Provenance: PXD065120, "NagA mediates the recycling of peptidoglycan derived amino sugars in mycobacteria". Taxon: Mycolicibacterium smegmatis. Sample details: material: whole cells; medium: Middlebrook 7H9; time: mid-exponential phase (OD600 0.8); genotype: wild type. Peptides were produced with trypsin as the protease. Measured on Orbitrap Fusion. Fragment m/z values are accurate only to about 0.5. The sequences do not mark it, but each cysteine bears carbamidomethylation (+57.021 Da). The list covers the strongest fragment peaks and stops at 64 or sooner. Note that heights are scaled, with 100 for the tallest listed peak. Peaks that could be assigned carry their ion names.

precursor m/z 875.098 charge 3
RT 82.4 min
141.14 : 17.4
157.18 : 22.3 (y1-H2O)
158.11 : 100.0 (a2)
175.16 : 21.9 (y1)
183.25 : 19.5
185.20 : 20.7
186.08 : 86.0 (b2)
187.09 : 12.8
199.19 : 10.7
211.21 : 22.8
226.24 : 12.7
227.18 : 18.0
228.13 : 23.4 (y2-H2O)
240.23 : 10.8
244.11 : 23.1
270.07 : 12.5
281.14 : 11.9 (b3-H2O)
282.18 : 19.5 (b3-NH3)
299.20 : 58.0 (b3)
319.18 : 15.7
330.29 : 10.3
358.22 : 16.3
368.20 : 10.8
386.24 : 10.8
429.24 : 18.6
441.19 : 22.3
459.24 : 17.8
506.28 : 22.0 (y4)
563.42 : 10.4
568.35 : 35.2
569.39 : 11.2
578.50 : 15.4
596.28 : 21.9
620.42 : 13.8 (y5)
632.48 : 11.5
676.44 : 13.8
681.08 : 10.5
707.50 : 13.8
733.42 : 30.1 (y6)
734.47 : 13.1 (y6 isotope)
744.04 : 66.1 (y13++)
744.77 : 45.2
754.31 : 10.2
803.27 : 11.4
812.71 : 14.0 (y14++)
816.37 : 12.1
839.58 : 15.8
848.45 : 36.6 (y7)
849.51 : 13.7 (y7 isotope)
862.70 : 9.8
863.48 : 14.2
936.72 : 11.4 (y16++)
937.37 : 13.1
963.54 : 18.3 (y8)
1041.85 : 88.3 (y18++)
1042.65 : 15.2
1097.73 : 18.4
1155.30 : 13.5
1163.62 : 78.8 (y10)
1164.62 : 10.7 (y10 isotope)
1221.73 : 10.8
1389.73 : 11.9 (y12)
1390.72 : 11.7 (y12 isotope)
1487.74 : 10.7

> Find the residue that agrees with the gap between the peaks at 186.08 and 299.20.
Gap 113.12: leucine or isoleucine (L/I), residue mass 113.08.

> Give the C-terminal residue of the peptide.
That is arginine (R).

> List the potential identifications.
NAINEPLFTHPPETVDDLNPYAR
How sure: secure

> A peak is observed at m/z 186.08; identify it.
At m/z 186.08 the ion is b2, which denotes the first 2 residues (NA), charge 1+.

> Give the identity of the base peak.
That peak, m/z 158.11, is a2: the first 2 residues (NA), charge 1+, minus CO.